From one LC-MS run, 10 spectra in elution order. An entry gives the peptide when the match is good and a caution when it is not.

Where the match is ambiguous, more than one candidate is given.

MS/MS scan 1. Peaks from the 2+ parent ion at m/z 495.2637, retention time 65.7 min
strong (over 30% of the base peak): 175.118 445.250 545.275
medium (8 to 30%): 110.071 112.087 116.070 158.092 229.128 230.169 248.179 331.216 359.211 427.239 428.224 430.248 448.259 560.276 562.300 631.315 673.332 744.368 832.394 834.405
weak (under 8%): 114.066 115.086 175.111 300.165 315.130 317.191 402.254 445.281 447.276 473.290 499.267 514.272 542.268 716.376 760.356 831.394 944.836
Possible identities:
1. [TMT6plex]-EADQAAR (very likely, 95%)
Molecular formula: C37[13C]4H69N12[15N]O15
Theoretical neutral mass: 988.5141 Da
Cleavages seen: 6 of 6
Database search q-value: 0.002
Protein: Cilia-and flagella-associated protein 96 (CHLRE_03g146127v5, A8J2Y0)
Organism: Chlamydomonas reinhardtii
Fragment assignments: {"y4": 445.250, "b3": 545.275, "y1": 175.118, "b4": 673.332, "b2": 430.248, "tag ion": 230.169, "y1-17": 158.092, "y6": 631.315, "b1": 359.211, "b5": 744.368, "imm. R-17": 112.087, "y5": 560.276, "y4-18": 427.239, "y2-17": 229.128, "a1": 331.216, "y4-17": 428.224, "y3": 317.191, "a5": 716.376, "y3-17": 300.165, "y5-18": 542.268, "int. ADQ": 315.130, "a2": 402.254}

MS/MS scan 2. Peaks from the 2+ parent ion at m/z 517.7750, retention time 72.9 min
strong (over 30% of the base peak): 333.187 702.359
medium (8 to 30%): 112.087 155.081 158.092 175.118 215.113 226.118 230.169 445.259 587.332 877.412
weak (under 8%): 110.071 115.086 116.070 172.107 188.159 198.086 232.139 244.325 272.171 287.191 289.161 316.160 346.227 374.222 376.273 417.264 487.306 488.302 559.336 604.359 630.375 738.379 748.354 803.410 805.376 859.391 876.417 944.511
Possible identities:
1. [TMT6plex]-GSAAADTGR (very likely, 95%)
Molecular formula: C38[13C]4H72N13[15N]O16
Theoretical neutral mass: 1033.5355 Da
Cleavages seen: 7 of 8
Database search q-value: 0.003
Protein: Testis-expressed sequence 9 protein (CHLRE_05g235800v5, A0A2K3DSS2)
Organism: Chlamydomonas reinhardtii
Fragment assignments: {"y3": 333.187, "b6": 702.359, "y1": 175.118, "tag ion": 230.169, "y1-17": 158.092, "b5": 587.332, "b3": 445.259, "y2-17": 215.113, "imm. R-17": 112.087, "b1": 287.191, "y3-17": 316.160, "b2": 374.222, "y8": 748.354, "a3": 417.264, "y2": 232.139, "b7": 803.410, "a5": 559.336, "a2": 346.227}

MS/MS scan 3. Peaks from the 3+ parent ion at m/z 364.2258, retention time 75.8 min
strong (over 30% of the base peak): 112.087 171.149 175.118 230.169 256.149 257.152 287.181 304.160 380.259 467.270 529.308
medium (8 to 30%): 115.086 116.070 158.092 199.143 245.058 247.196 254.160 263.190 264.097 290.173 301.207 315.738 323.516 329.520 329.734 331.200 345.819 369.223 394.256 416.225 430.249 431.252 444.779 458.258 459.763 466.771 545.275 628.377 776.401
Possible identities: not identified

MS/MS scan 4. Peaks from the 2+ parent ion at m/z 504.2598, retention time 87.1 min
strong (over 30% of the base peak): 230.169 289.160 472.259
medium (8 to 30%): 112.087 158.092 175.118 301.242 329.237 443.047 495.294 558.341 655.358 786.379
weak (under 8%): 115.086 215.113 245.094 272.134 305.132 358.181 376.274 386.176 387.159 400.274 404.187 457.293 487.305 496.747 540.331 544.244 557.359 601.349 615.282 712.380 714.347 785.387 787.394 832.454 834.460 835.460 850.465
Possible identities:
1. [TMT6plex]-VAGM[Oxidation]DGGR (very likely, 90%)
Molecular formula: C37[13C]4H71N12[15N]O14S
Theoretical neutral mass: 1006.5069 Da
Cleavages seen: 6 of 7
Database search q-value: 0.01
Fragment assignments: {"parent-64^2+": 472.259, "y3": 289.160, "tag ion": 230.169, "b5-64": 655.358, "a1": 301.242, "b1": 329.237, "y1": 175.118, "y1-17": 158.092, "imm. R-17": 112.087, "y4": 404.187, "y7-64": 615.282, "b3": 457.293, "b4-64": 540.331, "y3-17": 272.134, "b2": 400.274, "y2-17": 215.113, "b6-64": 712.380, "y6-64": 544.244, "y4-17": 387.159, "y4-18": 386.176}

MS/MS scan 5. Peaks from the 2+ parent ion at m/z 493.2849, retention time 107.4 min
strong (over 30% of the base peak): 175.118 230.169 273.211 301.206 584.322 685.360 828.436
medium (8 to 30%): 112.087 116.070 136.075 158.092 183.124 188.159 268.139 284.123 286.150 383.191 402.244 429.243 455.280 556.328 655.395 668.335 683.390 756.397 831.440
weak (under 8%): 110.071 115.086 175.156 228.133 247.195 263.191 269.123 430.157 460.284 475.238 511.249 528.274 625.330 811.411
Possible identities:
1. [TMT6plex]-APGEVQR (likely, 70%)
Fragment assignments: {"tag ion": 230.169, "b4": 584.322, "y1": 175.118, "y6": 685.360, "b1": 301.206, "a1": 273.211, "b5": 683.390, "y3": 402.244, "int. PGE": 284.123, "imm. R-17": 112.087, "y6-17": 668.335, "y1-17": 158.092, "int. PGEV": 383.191, "a4": 556.328, "b3": 455.280, "y2-17": 286.150, "a5": 655.395, "int. VQ": 228.133, "int. PGEVQ": 511.249}

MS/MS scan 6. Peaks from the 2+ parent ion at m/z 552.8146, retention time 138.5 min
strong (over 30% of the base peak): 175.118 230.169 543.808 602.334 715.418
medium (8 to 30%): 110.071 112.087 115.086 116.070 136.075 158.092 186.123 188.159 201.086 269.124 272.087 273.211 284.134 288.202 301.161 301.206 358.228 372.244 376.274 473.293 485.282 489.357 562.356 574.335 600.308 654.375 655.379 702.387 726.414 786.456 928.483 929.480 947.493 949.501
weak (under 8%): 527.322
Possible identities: not identified

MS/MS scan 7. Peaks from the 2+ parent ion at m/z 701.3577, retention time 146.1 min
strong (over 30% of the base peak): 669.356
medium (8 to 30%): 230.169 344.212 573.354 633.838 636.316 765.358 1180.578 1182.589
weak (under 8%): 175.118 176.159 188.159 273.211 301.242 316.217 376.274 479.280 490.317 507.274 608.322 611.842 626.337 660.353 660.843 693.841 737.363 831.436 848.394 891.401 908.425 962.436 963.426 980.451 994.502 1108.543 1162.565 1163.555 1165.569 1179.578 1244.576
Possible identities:
1. [TMT6plex]-NYEEM[Oxidation]NK[TMT6plex] (very likely, 90%)
Molecular formula: C54[13C]8H98N12[15N]2O20S
Theoretical neutral mass: 1400.7012 Da
Cleavages seen: 6 of 6
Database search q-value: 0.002
Protein: Kinesin-like protein FLA10 (FLA10, P46869)
Organism: Chlamydomonas reinhardtii
Fragment assignments: {"parent-64^2+": 669.356, "tag ion": 230.169, "b1": 344.212, "b4": 765.358, "b3": 636.316, "y3-64": 573.354, "y1": 376.274, "y2": 490.317, "y6-64": 994.502, "a4": 737.363, "a2": 479.280, "b2": 507.274, "y5-64": 831.436, "a1": 316.217, "b5-64": 848.394, "a3": 608.322, "b6-64": 962.436}

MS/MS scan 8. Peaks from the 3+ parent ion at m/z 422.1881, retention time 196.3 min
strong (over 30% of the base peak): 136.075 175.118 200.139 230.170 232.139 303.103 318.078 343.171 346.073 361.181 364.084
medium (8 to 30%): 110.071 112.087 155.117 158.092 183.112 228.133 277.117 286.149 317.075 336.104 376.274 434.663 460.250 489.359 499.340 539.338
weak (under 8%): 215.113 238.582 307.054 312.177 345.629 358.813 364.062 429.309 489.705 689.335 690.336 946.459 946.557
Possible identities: none found

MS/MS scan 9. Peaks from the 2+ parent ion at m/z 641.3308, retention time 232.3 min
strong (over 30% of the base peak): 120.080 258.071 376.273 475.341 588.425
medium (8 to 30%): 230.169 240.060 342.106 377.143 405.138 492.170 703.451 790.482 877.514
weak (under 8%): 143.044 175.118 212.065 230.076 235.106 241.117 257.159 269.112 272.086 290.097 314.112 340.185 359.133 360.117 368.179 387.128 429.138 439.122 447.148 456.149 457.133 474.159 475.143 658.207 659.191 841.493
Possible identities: no confident match

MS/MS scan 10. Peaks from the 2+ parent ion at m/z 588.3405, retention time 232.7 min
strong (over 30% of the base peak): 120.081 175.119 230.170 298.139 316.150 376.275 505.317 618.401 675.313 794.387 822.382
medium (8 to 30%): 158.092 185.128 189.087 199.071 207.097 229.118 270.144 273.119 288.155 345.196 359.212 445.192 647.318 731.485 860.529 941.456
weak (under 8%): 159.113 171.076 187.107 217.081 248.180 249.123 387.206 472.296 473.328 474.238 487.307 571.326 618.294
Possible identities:
1. [Acetyl]-SSVELLEK[TMT6plex] (near certain, 98%)
Molecular formula: C49[13C]4H91N10[15N]O18
Theoretical neutral mass: 1174.6648 Da
Cleavages seen: 6 of 7
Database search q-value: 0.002
Protein: tRNA-binding domain-containing protein (CHLRE_07g326950v5, A0A2K3DJL0)
Organism: Chlamydomonas reinhardtii
Fragment assignments: {"y2": 505.317, "y1": 376.275, "b3": 316.150, "y3": 618.401, "tag ion": 230.170, "b3-18": 298.139, "b4": 445.192, "y4": 731.485, "b2-18": 199.071, "y5": 860.529, "a3": 288.155, "a2": 189.087, "b2": 217.081, "y2-18": 487.307}

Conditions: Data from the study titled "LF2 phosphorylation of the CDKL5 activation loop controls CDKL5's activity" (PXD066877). Sample species: Chlamydomonas reinhardtii. The study asks how the kinase CDKL5 (LF5) is activated by LF2 and how its loss changes cilia in Chlamydomonas. Purified flagella from wild type and lf5 mutant cells, along with CDKL5 mutant and rescued strains, were compared by TMT-labelled proteomics and phosphoproteomics. Each run holds a TMT mix of several strains. Flagella proteins separated by SDS-PAGE, in-gel trypsin digestion, TMT 6-plex labelling, high-pH reversed-phase fractionation (8 fractions) or Fe-NTA phosphopeptide enrichment; nanoLC C18 on Q Exactive Plus or Orbitrap Fusion. Sample conditions: method: TMT 6-plex, Q Exactive Plus. Proteins were proteolysed with trypsin. Dissociation method: HCD.